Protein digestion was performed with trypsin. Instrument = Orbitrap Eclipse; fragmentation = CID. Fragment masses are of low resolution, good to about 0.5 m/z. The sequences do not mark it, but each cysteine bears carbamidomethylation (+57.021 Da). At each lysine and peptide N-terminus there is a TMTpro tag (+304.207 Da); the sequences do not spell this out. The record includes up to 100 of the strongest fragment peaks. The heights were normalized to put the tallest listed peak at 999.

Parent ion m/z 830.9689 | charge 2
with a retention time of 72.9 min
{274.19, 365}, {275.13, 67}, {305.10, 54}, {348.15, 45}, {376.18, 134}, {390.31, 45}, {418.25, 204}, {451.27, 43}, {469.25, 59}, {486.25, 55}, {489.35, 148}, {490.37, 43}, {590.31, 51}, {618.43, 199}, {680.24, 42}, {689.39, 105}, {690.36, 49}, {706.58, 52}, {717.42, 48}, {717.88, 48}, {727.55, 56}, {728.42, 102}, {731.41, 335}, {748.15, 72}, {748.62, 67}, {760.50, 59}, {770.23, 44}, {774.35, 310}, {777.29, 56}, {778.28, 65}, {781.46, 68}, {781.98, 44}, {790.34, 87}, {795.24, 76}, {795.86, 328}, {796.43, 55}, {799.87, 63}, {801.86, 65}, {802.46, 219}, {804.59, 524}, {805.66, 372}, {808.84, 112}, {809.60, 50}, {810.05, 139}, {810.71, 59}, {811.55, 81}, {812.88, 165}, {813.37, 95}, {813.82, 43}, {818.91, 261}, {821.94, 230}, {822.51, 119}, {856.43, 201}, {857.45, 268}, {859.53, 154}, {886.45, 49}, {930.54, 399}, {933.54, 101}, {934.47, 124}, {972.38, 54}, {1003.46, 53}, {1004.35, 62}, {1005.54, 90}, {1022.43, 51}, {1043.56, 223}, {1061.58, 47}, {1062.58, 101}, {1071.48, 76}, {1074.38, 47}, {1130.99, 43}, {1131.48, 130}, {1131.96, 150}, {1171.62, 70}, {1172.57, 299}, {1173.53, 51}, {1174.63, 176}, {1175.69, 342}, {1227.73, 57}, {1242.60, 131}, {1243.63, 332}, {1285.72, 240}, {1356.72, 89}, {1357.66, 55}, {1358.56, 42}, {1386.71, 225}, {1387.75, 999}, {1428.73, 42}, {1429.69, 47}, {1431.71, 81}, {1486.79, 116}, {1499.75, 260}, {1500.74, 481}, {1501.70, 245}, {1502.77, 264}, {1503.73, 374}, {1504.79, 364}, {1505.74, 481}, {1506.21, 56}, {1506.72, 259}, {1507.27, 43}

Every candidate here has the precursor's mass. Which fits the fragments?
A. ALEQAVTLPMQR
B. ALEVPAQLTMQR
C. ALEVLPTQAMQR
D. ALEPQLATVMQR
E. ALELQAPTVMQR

The answer is E. Matched b and y ions: 10 for A, 10 for B, 10 for C, 10 for D and 13 for E.

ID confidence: very strong
Annotated peaks: {"376.18": "b1", "489.35": "b2", "490.37": "b2+i", "590.31": "a3", "618.43": "b3", "731.41": "y6 or b4", "802.46": "y7", "821.94": "precursor-H2O^2", "859.53": "b5", "930.54": "y8 or b6", "1043.56": "y9", "1172.57": "y10", "1173.53": "y10+i", "1227.73": "b9", "1285.72": "y11", "1486.79": "b11"}